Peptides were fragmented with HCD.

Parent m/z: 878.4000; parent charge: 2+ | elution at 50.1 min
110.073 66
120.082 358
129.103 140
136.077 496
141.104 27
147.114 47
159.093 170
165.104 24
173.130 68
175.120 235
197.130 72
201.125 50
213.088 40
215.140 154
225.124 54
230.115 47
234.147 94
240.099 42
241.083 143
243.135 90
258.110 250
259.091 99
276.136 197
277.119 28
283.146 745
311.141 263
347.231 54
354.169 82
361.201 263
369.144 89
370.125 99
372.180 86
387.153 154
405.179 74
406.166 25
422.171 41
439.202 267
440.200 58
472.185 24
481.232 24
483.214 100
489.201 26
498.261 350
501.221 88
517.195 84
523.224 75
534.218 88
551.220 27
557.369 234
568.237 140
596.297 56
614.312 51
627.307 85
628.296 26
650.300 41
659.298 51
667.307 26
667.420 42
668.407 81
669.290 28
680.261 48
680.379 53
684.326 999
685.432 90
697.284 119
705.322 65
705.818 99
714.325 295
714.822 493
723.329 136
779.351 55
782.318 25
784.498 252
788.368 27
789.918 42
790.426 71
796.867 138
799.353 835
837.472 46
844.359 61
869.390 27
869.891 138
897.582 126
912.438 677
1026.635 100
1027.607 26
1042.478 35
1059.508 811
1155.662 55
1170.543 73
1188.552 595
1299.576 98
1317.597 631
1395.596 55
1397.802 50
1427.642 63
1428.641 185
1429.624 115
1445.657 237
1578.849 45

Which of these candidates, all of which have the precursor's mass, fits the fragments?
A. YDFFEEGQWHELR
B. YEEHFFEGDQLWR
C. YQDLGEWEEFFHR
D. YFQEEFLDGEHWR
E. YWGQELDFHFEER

YFQEEFLDGEHWR, candidate D.

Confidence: 0.99
Matched peaks: 175.12 -> y1, 361.20 -> y2, 498.26 -> y3, 627.31 -> y4, 684.33 -> y5, 799.35 -> y6, 912.44 -> y7, 1059.51 -> y8, 1188.55 -> y9, 1317.60 -> y10, 659.30 -> y10^2+, 1445.66 -> y11, 723.33 -> y11^2+, 796.87 -> y12^2+, 311.14 -> b2, 439.20 -> b3, 697.28 -> b5, 844.36 -> b6, 1395.60 -> b11, 481.23 -> y3-17, 1042.48 -> y8-17, 1170.54 -> y9-18, 1299.58 -> y10-18, 650.30 -> y10-18^2+, 1427.64 -> y11-18, 714.33 -> y11-18^2+, 714.82 -> y11-17^2+, 422.17 -> b3-17, 551.22 -> b4-17, 680.26 -> b5-17, 283.15 -> a2, 669.29 -> a5, 869.39 -> precursor-18^2+, 869.89 -> precursor-17^2+, 230.12 -> int QE-28, 240.10 -> int QE-18, 258.11 -> int QE, 276.14 -> int FQ, 277.12 -> int EF, 369.14 -> int QEE-18, 387.15 -> int QEE, 405.18 -> int FQE, 406.17 -> int EEF, 110.07 -> H immonium, 120.08 -> F immonium, 136.08 -> Y immonium, 159.09 -> W immonium